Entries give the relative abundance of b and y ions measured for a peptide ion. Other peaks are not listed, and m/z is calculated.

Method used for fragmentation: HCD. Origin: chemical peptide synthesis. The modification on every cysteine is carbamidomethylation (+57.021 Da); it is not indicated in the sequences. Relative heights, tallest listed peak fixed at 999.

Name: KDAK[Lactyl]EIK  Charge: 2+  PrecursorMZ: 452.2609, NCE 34
<peaks>
660.393(999) y5
589.356(287) y4
389.239(285) y3
147.113(276) y1
258.145(144) b4++
315.166(57) b3
244.129(46) b2
260.197(19) y2
515.282(13) b4
330.700(11) y5++
</peaks>

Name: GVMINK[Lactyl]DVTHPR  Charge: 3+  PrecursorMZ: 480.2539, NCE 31
<peaks>
272.172(999) y2
519.770(868) y8++
724.374(744) y6
157.097(702) b2
641.832(626) y10++
576.312(563) y9++
510.278(482) y4
409.231(476) y3
1038.533(415) y8
609.347(314) y5
924.490(264) y7
462.749(240) y7++
175.119(223) y1
288.138(220) b3
305.177(49) y5++
401.222(40) b4
362.690(39) y6++
1151.617(19) y9
205.119(13) y3++
830.408(9) b7
255.643(7) y4++
515.766(7) b9++
715.381(2) b6
</peaks>

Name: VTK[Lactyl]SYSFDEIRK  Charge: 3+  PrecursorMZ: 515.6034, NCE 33
<peaks>
1144.563(999) y9
894.468(761) y7
660.367(665) y5
1057.531(471) y8
807.436(448) y6
545.341(432) y4
416.298(315) y3
672.843(273) y10++
147.113(272) y1
572.785(268) y9++
201.123(242) b2
447.738(150) y7++
529.269(138) y8++
303.214(135) y2
723.367(126) y11++
404.222(99) y6++
330.687(77) y5++
488.271(54) b4
401.239(37) b3
273.174(31) y4++
208.653(15) y3++
</peaks>

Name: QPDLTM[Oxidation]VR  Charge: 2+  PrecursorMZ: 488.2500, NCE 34
<peaks>
175.119(999) y1
454.230(111) b4
226.119(50) b2
274.187(39) y2
555.277(39) b5
341.146(28) b3
</peaks>

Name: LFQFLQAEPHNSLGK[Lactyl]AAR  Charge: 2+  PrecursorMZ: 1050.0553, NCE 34
<peaks>
1122.601(999) y10
389.218(390) b3
1322.681(336) y12
1450.740(260) y13
1251.644(237) y11
261.160(223) b2
175.119(211) y1
536.287(154) b4
774.447(124) y7
888.490(87) y8
1563.824(84) y14
317.193(73) y3
687.415(73) y6
</peaks>

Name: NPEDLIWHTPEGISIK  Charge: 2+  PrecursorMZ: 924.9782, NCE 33
<peaks>
844.477(999) y8
743.430(758) y7
260.197(621) y2
147.113(590) y1
456.173(526) b4
569.257(393) b5
347.229(380) y3
212.103(332) b2
1167.616(294) y10
981.536(255) y9
1203.579(220) b10
517.334(152) y5
341.146(132) b3
1106.526(80) b9
682.341(72) b6
</peaks>

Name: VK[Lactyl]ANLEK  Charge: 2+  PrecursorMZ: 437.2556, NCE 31
<peaks>
574.320(999) y5
774.436(779) y6
300.192(432) b2
147.113(358) y1
387.721(207) y6++
276.155(194) y2
503.282(158) y4
389.239(125) y3
485.272(103) b4
598.356(101) b5
371.229(101) b3
727.398(14) b6
299.682(1) b5++
364.203(1) b6++
</peaks>

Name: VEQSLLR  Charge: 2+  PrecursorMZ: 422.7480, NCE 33
<peaks>
175.119(999) y1
488.319(841) y4
616.378(828) y5
229.118(471) b2
288.203(170) y2
745.420(158) y6
401.287(101) y3
357.177(79) b3
</peaks>

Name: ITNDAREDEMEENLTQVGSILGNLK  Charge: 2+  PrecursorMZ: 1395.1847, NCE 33
<peaks>
431.261(999) y4
801.483(861) y8
544.345(780) y5
915.417(483) b8
1173.584(401) y21++
900.551(330) y9
374.240(315) y3
1304.542(295) b11
1433.585(291) b12
260.197(262) y2
1660.712(259) b14
1044.459(248) b9
774.318(233) b13++
1547.628(232) b13
657.429(229) y6
1129.658(199) y11
1175.500(196) b10
147.113(195) y1
1988.887(169) b17
1889.818(150) b16
1028.610(145) y10
744.461(142) y7
994.947(136) b17++
830.860(124) b14++
1356.785(123) y13
1761.760(115) b15
1242.742(89) y12
671.347(85) b6
717.296(70) b12++
800.390(66) b7
945.413(65) b16++
</peaks>

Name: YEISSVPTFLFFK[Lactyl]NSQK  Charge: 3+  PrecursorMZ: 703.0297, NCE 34
<peaks>
181.605(999) y3++
823.431(687) y6
970.499(628) y7
293.113(585) b2
147.113(415) y1
676.362(304) y5
476.246(231) y4
412.219(206) y6++
1083.583(203) y8
362.203(193) y3
1428.752(129) y11
679.330(122) b6
275.171(97) y2
</peaks>